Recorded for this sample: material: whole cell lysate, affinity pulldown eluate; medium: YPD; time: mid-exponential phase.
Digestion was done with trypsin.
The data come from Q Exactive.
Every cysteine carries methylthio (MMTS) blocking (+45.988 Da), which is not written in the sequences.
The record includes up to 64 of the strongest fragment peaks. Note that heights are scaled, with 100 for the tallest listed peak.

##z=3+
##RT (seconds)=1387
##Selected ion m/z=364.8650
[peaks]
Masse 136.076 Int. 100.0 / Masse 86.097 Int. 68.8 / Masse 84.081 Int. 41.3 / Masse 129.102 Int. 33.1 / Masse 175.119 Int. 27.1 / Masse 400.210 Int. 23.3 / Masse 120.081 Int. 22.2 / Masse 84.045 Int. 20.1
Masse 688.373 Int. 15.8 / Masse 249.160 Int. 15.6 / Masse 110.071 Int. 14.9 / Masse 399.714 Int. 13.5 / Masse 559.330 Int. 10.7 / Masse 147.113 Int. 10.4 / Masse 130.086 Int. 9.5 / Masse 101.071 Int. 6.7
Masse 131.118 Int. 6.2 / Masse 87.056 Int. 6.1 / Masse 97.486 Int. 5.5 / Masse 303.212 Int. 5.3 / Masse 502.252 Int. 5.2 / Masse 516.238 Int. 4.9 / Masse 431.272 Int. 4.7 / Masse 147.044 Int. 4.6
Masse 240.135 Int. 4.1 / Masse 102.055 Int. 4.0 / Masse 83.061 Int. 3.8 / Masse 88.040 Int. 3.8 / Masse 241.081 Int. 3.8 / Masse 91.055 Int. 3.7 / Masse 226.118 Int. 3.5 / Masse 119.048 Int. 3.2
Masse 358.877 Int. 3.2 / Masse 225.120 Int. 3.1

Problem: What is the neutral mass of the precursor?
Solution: By the relation M = (m/z − 1.00728) × 3, M is 1091.573 Da.

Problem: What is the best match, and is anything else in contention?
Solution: YLQEQQKR [99%]

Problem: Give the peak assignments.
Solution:
84.045	immonium E-H2O
84.081	immonium K-NH3
86.097	immonium L/I
101.071	immonium Q
102.055	immonium E
136.076	immonium Y
175.119	y1
249.160	a2
303.212	y2
399.714	y6-H2O²⁺
400.210	y6-NH3²⁺
431.272	y3
559.330	y4
688.373	y5

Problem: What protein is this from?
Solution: Casein kinase I homolog 1 (YCK1, P23291), residues 444 to 451.

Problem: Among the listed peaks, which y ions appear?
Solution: y1, y2, y3, y4 and y5.

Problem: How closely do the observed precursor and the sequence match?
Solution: That is an error of +0.7 ppm, since the calculated m/z is 364.8647.

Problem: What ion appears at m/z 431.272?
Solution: The signal at m/z 431.272 is annotated y3: the last 3 residues (QKR), charge 1+.